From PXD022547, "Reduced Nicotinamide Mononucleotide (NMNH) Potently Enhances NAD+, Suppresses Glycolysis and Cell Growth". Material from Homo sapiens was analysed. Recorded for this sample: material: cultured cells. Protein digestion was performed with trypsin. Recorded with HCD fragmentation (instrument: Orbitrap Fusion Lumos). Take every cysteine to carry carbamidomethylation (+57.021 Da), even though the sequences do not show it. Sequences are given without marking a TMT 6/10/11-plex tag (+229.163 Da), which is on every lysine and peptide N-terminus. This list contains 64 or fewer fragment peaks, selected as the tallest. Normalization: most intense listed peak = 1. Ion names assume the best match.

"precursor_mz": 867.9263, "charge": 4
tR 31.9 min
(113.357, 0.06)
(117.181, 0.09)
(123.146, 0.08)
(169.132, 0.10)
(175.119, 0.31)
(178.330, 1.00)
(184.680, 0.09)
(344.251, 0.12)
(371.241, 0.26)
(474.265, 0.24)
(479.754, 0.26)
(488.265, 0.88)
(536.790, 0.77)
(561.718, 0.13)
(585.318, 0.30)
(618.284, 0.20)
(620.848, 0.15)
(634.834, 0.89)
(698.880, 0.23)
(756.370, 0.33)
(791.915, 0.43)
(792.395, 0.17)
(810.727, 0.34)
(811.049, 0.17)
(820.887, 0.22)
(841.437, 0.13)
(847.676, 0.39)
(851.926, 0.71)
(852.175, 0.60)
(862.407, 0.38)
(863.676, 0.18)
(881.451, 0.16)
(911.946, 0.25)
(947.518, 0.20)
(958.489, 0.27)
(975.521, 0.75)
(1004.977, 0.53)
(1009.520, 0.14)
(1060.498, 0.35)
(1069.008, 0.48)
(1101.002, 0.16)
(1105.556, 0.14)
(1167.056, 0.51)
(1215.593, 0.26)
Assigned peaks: y1 +R (175.119), y3 +PV (371.241), y12(2+) (634.834), y15(2+) +GAD (756.370), y16(2+) +E (820.887), y21(2+) (1101.002), b6 (975.521), b6(2+) (488.265), b7(2+) +P (536.790), b8(2+) +P (585.318), b10(2+) +VQ (698.880), b12(2+) +GE (791.915), b13(2+) +V (841.437), y8-NH3 (881.451), y10-NH3 (1009.520), y21-CH4SO(2+) (1069.008), b6-NH3 (958.489), b6-NH3(2+) (479.754), parent-CH4SO(4+) (851.926), parent-NH3(4+) (863.676), parent-CH4SO(4+)+i (852.175)
Peptide: RPQYSNPPVQGEVM[Oxidation]EGADNQGAGEQGRPVR
Estimated probability: 90%
Other contenders: none close
PTMs: oxidation on M14
Molecular formula: C141[13C]4H231N46[15N]O50S
Calculated monoisotopic mass: 3467.6803 Da
Precursor error: -1.2 ppm
Share of listed intensity explained: 59%
Cleavages seen: 12 of 29
Precursor neutral mass: 3467.676 Da
Order taken from the database: R1-N6, G11-E12, G16-D18, N19-R27, P28-V29